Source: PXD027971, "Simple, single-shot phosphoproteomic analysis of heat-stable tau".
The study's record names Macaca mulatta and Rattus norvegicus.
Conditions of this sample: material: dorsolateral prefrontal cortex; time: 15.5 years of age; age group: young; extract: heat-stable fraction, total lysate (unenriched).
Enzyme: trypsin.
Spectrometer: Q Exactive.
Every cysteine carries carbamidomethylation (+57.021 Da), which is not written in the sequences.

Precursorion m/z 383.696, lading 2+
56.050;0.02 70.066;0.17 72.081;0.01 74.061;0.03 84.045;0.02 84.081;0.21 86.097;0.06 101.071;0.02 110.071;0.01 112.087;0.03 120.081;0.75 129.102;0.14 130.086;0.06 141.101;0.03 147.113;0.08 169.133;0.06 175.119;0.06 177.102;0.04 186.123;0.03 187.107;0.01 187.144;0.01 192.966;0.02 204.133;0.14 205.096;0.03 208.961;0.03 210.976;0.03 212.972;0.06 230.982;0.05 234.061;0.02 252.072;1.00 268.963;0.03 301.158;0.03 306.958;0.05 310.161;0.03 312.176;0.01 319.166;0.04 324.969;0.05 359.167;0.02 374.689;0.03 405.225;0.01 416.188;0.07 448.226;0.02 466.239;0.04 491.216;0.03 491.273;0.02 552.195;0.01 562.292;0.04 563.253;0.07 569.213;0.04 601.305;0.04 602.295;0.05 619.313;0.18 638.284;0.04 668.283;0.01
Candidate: KDGFGSR
How sure: 35%
Runners-up: GKDFSGR (confidence 25%); DRSGFGK (confidence 5%)
More than one sequence is compatible with the scan.
Peak assignments (best match): immonium K-NH3 = 84.081, immonium R-NH3 = 112.087, immonium F = 120.081, y1+ = 175.119, y3-H2O+ = 301.158, y3+ = 319.166, precursor-H2O++ = 374.689, b4+ = 448.226, y4+ = 466.239, y6+ = 638.284